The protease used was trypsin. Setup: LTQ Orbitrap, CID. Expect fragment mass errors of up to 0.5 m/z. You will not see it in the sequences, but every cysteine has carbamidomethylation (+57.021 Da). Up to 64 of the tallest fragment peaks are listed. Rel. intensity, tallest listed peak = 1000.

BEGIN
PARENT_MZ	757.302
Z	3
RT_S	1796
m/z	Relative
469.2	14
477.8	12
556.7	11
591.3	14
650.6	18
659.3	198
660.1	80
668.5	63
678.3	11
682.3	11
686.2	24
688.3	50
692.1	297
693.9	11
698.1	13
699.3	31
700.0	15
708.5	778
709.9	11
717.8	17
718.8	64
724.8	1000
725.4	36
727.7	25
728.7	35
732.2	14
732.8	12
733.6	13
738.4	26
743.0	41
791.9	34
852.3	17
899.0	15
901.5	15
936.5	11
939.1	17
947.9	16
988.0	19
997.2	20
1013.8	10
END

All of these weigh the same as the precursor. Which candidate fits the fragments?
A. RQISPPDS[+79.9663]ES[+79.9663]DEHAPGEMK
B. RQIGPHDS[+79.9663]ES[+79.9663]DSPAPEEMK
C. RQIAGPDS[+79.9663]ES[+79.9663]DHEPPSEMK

C, RQIAGPDS[+79.9663]ES[+79.9663]DHEPPSEMK.

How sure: 0.99
Ions assigned: 688.3 = y6; 708.5 = b18³⁺; 724.8 = precursor-H3PO4³⁺; 738.4 = b7; 743.0 = b13-H3PO4²⁺; 997.2 = b17²⁺